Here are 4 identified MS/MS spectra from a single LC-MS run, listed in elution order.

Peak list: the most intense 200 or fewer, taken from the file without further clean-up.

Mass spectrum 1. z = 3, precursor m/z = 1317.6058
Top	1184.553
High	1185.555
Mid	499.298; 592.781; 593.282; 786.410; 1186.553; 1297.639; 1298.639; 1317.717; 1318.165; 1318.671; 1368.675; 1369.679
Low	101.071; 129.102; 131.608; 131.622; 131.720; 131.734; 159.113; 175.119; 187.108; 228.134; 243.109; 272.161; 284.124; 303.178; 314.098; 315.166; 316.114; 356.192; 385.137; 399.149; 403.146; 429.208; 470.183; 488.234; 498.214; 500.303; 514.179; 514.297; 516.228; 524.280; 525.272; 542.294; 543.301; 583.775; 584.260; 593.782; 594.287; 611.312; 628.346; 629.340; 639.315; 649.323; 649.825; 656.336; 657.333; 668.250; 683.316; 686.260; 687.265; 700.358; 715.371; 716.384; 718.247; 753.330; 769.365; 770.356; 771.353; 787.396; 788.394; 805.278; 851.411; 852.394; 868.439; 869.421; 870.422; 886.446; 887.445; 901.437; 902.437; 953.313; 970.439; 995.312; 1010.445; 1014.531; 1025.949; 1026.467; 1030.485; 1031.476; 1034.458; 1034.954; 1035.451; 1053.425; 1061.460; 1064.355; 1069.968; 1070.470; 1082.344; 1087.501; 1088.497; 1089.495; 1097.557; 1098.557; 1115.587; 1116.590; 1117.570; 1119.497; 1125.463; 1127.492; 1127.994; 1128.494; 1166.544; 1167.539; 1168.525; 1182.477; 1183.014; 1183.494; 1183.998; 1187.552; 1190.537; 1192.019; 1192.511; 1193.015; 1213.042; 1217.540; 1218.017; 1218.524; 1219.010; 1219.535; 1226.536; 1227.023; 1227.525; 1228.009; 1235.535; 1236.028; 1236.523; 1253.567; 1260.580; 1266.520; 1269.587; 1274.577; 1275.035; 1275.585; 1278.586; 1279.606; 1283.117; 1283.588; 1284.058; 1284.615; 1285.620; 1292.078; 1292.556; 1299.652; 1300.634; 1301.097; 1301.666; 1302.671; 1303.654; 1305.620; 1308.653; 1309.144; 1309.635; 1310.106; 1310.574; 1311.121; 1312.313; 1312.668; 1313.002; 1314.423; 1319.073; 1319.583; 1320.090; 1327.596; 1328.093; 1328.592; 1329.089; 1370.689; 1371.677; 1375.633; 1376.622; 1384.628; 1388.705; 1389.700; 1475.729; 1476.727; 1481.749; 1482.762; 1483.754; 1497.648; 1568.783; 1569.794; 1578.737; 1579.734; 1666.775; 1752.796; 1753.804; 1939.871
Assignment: SVQNLNMVKTWSSCSSGEEADESIAIPGEDASEPVQR
Posterior probability: 99%
Ions assigned: 175.119 y1 +R, 303.178 y2 +Q, 499.298 y4 +PV, 628.346 y5 +E, 715.371 y6 +S, 786.410 y7 +A, 901.437 y8 +D, 1030.485 y9 +E, 1087.501 y10 +G, 1184.553 y11 +P, 592.781 y11^2, 1297.639 y12 +I, 649.323 y12^2, 1368.675 y13 +A, 1481.749 y14 +I, 1568.783 y15 +S, 187.108 b2 +SV, 315.166 b3 +Q, 429.208 b4 +N, 542.294 b5 +L, 656.336 b6 +N, 886.446 b8 +MV, 1014.531 b9 +K, 1115.587 b10 +T, 1301.666 b11 +W, 1388.705 b12 +S, 1475.729 b13 +S, 1578.737 b14 +C, 1752.796 b16 +SS, 1034.458 b19^2 +GEE, 1069.968 b20^2 +A, 1127.492 b21^2 +D, 1192.019 b22^2 +E, 1235.535 b23^2 +S, 1292.078 b24^2 +I, 1327.596 b25^2 +A, 611.312 y5-NH3, 1070.470 y10-NH3, 1166.544 y11-H2O, 583.775 y11-H2O^2, 524.280 b5-H2O, 525.272 b5-NH3, 639.315 b6-NH3, 769.365 b7-H2O, 770.356 b7-NH3, 868.439 b8-H2O, 869.421 b8-NH3, 1098.557 b10-NH3, 1025.949 b19-NH3^2, 1061.460 b20-NH3^2, 1183.014 b22-H2O^2, 1183.494 b22-NH3^2, 159.113 a2, 514.297 a5, 228.134 int VQ, 243.109 int QN, 272.161 int SIA, 284.124 int PGE, 316.114 int GEE, 356.192 int QNL, 399.149 int PGED, 403.146 int SGEE, 101.071 immonium Q, 500.303 y4 isotope, 543.301 b5 isotope, 593.282 y11^2 isotope, 593.782 y11^2 2nd isotope, 594.287 y11^2 3rd isotope, 649.825 y12^2 isotope, 657.333 b6 isotope, 771.353 b7-NH3 isotope, 870.422 b8-NH3 isotope, 887.445 b8 isotope, 902.437 y8 isotope, 1034.954 b19^2 isotope, 1035.451 b19^2 2nd isotope, 1088.497 y10 isotope, 1089.495 y10 2nd isotope, 1116.590 b10 isotope, 1127.994 b21^2 isotope, 1128.494 b21^2 2nd isotope, 1167.539 y11-H2O isotope, 1183.998 b22-NH3^2 isotope, 1185.555 y11 isotope, 1186.553 y11 2nd isotope, 1187.552 y11 3rd isotope, 1192.511 b22^2 isotope, 1193.015 b22^2 2nd isotope, 1236.028 b23^2 isotope, 1236.523 b23^2 2nd isotope, 1298.639 y12 isotope, 1299.652 y12 2nd isotope, 1302.671 b11 isotope, 1328.093 b25^2 isotope, 1328.592 b25^2 2nd isotope, 1329.089 b25^2 3rd isotope, 1369.679 y13 isotope, 1370.689 y13 2nd isotope, 1389.700 b12 isotope, 1476.727 b13 isotope, 1482.762 y14 isotope, 1483.754 y14 2nd isotope, 1569.794 y15 isotope, 1579.734 b14 isotope, 1753.804 b16 isotope

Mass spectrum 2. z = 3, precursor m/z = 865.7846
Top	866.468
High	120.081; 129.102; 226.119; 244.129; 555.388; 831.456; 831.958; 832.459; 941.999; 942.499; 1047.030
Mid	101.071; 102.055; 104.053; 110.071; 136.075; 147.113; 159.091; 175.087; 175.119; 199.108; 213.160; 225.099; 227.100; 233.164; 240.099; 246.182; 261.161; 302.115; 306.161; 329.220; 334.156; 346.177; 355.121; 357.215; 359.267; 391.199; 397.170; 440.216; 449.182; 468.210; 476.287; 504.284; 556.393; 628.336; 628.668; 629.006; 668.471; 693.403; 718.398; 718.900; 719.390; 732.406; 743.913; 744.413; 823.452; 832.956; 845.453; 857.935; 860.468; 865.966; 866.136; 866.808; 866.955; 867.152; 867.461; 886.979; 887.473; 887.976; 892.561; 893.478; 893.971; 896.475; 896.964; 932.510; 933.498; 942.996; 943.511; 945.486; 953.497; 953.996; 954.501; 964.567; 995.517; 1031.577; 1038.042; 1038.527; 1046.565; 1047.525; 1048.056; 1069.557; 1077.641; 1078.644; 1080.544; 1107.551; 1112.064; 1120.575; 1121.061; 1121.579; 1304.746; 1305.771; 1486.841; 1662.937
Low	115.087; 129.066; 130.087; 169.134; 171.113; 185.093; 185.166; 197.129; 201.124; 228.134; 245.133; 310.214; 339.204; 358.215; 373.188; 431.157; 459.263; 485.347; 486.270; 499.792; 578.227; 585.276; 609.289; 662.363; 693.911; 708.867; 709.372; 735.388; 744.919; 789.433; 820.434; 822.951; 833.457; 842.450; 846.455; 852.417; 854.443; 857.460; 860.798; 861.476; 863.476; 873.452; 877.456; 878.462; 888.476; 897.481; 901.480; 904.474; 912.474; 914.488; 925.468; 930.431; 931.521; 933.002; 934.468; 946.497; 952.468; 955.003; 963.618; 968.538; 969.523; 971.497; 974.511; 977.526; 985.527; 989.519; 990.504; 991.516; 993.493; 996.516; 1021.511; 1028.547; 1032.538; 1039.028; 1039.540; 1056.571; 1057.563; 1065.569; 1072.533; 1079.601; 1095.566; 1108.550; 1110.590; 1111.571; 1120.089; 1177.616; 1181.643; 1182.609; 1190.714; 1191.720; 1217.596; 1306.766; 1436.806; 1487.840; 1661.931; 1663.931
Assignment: GSVLFWDEPEMNLNASHLPVLVK
Posterior probability: 99%
Ions assigned: 147.113 y1 +K, 246.182 y2 +V, 359.267 y3 +L, 555.388 y5 +PV, 668.471 y6 +L, 892.561 y8 +SH, 1077.641 y10 +NA, 1190.714 y11 +L, 718.398 y13^2 +MN, 1661.931 y15 +PE, 831.456 y15^2, 953.497 y17^2 +DE, 244.129 b3 +GSV, 357.215 b4 +L, 504.284 b5 +F, 129.102 y1-H2O, 130.087 y1-NH3, 822.951 y15-NH3^2, 886.979 y16-H2O^2, 887.473 y16-NH3^2, 226.119 b3-H2O, 339.204 b4-H2O, 486.270 b5-H2O, 329.220 a4, 476.287 a5, 310.214 int LPV, 431.157 int WDE, 449.182 int FWD, 578.227 int FWDE, 102.055 immonium E, 104.053 immonium M, 110.071 immonium H, 120.081 immonium F, 159.091 immonium W, 245.133 b3 isotope, 358.215 b4 isotope, 556.393 y5 isotope, 718.900 y13^2 isotope, 823.452 y15-NH3^2 isotope, 831.958 y15^2 isotope, 832.459 y15^2 2nd isotope, 832.956 y15^2 3rd isotope, 887.976 y16-NH3^2 isotope, 888.476 y16-NH3^2 2nd isotope, 953.996 y17^2 isotope, 954.501 y17^2 2nd isotope, 955.003 y17^2 3rd isotope, 1078.644 y10 isotope, 1191.720 y11 isotope, 1662.937 y15 isotope, 1663.931 y15 2nd isotope

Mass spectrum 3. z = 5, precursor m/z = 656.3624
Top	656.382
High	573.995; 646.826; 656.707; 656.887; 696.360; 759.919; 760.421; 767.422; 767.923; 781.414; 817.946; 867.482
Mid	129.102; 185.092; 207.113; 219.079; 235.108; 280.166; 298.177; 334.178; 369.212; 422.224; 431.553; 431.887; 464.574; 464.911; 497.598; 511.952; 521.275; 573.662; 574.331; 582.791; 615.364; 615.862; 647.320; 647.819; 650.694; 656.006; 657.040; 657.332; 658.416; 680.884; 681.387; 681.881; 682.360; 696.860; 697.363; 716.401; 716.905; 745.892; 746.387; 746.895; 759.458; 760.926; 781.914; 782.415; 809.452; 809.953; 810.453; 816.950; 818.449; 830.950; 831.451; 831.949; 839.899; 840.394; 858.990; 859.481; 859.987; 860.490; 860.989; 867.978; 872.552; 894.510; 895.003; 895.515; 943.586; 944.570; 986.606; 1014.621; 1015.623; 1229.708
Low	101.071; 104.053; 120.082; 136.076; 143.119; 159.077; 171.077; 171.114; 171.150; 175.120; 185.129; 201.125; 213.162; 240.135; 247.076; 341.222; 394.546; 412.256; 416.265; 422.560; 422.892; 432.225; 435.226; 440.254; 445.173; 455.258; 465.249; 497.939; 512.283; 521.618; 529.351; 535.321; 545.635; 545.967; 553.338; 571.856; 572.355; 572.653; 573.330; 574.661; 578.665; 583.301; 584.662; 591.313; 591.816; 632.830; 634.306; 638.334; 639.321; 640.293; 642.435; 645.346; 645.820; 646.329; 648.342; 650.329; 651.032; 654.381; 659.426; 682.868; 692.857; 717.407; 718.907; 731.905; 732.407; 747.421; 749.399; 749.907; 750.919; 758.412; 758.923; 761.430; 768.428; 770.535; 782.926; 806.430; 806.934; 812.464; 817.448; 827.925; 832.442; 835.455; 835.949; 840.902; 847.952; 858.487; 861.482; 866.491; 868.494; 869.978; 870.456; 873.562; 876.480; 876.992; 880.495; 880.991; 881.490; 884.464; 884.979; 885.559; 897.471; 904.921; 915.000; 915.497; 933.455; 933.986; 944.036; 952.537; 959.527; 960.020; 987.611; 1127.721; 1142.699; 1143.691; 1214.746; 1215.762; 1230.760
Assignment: RIHETAREGNQVVAVVSAMSGVTDKLIGLAR
Posterior probability: 99%
Ions assigned: 175.120 y1 +R, 416.265 y4 +GLA, 529.351 y5 +I, 642.435 y6 +L, 770.535 y7 +K, 885.559 y8 +D, 986.606 y9 +T, 1142.699 y11 +GV, 571.856 y11^2, 1229.708 y12 +S, 615.364 y12^2, 680.884 y13^2 +M, 716.401 y14^2 +A, 759.919 y15^2 +S, 809.452 y16^2 +V, 858.990 y17^2 +V, 894.510 y18^2 +A, 944.036 y19^2 +V, 582.791 b10^2, 646.826 b11^2 +Q, 431.553 b11^3, 696.360 b12^2 +V, 464.574 b12^3, 745.892 b13^2 +V, 497.598 b13^3, 781.414 b14^2 +A, 521.275 b14^3, 830.950 b15^2 +V, 880.495 b16^2 +V, 959.527 b18^2 +SA, 915.000 b17-H2O^2, 143.119 int VA-CO, 159.077 int SA, 171.114 int VA, 185.129 int LA, 201.125 int VT, 219.079 int MS, 101.071 immonium Q, 104.053 immonium M, 431.887 b11^3 isotope, 432.225 b11^3 2nd isotope, 464.911 b12^3 isotope, 465.249 b12^3 2nd isotope, 572.355 y11^2 isotope, 615.862 y12^2 isotope, 681.387 y13^2 isotope, 696.860 b12^2 isotope, 697.363 b12^2 2nd isotope, 716.905 y14^2 isotope, 717.407 y14^2 2nd isotope, 746.387 b13^2 isotope, 746.895 b13^2 2nd isotope, 760.421 y15^2 isotope, 760.926 y15^2 2nd isotope, 761.430 y15^2 3rd isotope, 781.914 b14^2 isotope, 782.415 b14^2 2nd isotope, 809.953 y16^2 isotope, 810.453 y16^2 2nd isotope, 831.451 b15^2 isotope, 831.949 b15^2 2nd isotope, 880.991 b16^2 isotope, 881.490 b16^2 2nd isotope, 895.003 y18^2 isotope, 915.497 b17-H2O^2 isotope, 987.611 y9 isotope

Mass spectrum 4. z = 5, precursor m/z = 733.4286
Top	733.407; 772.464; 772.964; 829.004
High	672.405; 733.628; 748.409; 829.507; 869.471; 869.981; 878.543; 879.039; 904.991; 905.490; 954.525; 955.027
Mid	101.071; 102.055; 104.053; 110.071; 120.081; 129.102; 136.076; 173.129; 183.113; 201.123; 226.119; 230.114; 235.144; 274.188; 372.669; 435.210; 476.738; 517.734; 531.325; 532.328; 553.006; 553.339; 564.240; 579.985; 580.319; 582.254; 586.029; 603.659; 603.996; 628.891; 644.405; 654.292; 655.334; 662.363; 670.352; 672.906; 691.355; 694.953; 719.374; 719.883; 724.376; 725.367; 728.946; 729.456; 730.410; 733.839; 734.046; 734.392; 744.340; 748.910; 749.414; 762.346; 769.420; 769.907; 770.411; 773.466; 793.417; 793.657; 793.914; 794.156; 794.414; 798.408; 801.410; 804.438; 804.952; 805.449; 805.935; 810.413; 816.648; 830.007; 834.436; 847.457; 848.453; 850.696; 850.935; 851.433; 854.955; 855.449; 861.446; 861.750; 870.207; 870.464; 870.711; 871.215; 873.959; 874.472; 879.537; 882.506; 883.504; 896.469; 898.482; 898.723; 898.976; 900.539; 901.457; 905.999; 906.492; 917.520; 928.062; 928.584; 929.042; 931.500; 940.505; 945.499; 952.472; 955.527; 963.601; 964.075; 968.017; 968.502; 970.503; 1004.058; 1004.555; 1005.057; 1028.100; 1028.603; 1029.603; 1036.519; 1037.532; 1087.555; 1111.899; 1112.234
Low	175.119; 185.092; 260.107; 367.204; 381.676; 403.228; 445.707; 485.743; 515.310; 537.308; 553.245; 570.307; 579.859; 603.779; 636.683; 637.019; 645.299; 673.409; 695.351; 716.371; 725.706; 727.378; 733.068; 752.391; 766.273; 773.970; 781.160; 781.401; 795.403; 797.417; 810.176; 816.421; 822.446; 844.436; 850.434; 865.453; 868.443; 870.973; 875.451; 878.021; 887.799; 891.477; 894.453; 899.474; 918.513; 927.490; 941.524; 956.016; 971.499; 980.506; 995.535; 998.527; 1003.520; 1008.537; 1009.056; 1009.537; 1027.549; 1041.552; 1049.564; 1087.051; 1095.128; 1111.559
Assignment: ITRPSDVLKLDQEIEAVVLSISVKEQKISLGVR
Posterior probability: 99%
Ions assigned: 175.119 y1 +R, 274.188 y2 +V, 531.325 y5 +SLG, 644.405 y6 +I, 515.310 y9^2 +EQK, 628.891 y11^2 +VK, 672.405 y12^2 +S, 728.946 y13^2 +I, 772.464 y14^2 +S, 829.004 y15^2 +L, 553.006 y15^3, 878.543 y16^2 +V, 586.029 y16^3, 963.601 y18^2 +AV, 670.352 b6, 769.420 b7 +V, 882.506 b8 +L, 748.409 b13^2, 804.952 b14^2 +I, 869.471 b15^2 +E, 579.985 b15^3, 904.991 b16^2 +A, 603.659 b16^3, 954.525 b17^2 +V, 636.683 b17^3, 1004.058 b18^2 +V, 537.308 b5-H2O, 752.391 b7-NH3, 896.469 b16-NH3^2, 995.535 b18-NH3^2, 173.129 int LS-CO, 183.113 int LS-H2O, 185.092 int PS, 201.123 int LS, 101.071 immonium Q, 102.055 immonium E, 532.328 y5 isotope, 553.339 y15^3 isotope, 580.319 b15^3 isotope, 603.996 b16^3 isotope, 637.019 b17^3 isotope, 672.906 y12^2 isotope, 673.409 y12^2 2nd isotope, 748.910 b13^2 isotope, 749.414 b13^2 2nd isotope, 772.964 y14^2 isotope, 773.466 y14^2 2nd isotope, 773.970 y14^2 3rd isotope, 805.449 b14^2 isotope, 829.507 y15^2 isotope, 830.007 y15^2 2nd isotope, 879.039 y16^2 isotope, 879.537 y16^2 2nd isotope, 883.504 b8 isotope, 905.490 b16^2 isotope, 905.999 b16^2 2nd isotope, 955.027 b17^2 isotope, 955.527 b17^2 2nd isotope, 1004.555 b18^2 isotope, 1005.057 b18^2 2nd isotope

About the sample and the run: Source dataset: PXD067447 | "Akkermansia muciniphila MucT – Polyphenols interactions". Species sampled: Akkermansia muciniphila ATCC BAA-835. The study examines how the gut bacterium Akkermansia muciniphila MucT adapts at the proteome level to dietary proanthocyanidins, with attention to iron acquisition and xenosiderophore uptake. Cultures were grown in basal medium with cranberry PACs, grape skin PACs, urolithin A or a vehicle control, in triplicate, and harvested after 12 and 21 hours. The sample: strain: MucT (ATCC BAA-835); material: cells; medium: basal medium; treatment: vehicle control; time: 21 h. Peptides were produced with trypsin as the protease. Which instrument and fragmentation? Orbitrap Exploris 480 and HCD.